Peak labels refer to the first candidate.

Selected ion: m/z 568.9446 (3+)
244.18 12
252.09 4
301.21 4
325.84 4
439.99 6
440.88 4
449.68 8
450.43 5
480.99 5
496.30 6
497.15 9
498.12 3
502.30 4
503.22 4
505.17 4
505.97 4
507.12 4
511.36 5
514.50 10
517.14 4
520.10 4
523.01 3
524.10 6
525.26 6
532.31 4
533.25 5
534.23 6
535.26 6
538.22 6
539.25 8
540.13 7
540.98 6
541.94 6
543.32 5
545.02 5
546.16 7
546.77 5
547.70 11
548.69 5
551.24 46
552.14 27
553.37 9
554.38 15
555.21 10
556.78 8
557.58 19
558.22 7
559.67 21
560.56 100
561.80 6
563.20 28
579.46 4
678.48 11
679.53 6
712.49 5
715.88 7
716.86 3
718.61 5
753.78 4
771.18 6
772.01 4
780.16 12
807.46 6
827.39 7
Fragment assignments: {"y7+": 827.39, "y9++ +EA": 514.50, "b5+": 579.46, "b6+ +V": 678.48, "b7+ +E": 807.46, "b9++ +AD": 497.15, "b14++": 780.16, "a5+": 551.24, "precursor-H2O+++": 563.20, "b6+ M+1": 679.53}
Sequence: SLHQLVEADKC(triox)GTQK
Assignment confidence: 80%
Could also be: -
Precursor neutral mass: 1703.812 Da

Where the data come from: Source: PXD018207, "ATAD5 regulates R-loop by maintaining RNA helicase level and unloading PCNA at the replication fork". Sample organism: Homo sapiens. Sample details: strain: HEK293T; material: nuclear extract; extract: Strep-Tactin pull-down. Peptides were produced with trypsin as the protease. The instrument was Orbitrap Fusion Lumos, and the fragmentation method was CID. The fragment scans are low resolution (about ±0.5 m/z).